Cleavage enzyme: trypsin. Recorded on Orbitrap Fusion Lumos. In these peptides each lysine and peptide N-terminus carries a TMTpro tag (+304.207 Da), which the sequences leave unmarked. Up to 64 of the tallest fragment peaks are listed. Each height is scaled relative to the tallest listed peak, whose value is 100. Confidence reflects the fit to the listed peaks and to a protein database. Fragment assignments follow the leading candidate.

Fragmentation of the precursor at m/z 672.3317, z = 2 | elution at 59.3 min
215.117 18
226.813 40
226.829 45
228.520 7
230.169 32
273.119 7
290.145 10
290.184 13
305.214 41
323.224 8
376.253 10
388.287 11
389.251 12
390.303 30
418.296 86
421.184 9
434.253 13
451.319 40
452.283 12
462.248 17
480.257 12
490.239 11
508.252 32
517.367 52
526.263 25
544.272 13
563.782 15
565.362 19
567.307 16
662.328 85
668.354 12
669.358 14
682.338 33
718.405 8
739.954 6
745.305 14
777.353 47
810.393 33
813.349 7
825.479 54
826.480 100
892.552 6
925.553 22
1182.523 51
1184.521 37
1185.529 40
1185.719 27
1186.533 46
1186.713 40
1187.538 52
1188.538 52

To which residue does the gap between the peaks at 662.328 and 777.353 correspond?
Gap 115.025: aspartate (D), residue mass 115.027.

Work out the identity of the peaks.
290.145: y2, 421.184: y3, 662.328: y5, 777.353: y6, 452.283: b1, 567.307: b2, 682.338: b3, 810.393: b4, 273.119: y2-NH3, 305.214: cleaved tag

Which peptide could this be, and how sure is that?
- FDDQIMDR (confident, 99%)

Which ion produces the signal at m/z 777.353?
The signal at m/z 777.353 is annotated y6: the last 6 residues (DQIMDR), charge 1+.

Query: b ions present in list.
b1, b2, b3 and b4.

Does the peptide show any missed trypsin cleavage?
It has none.

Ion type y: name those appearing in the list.
y2, y3, y5 and y6.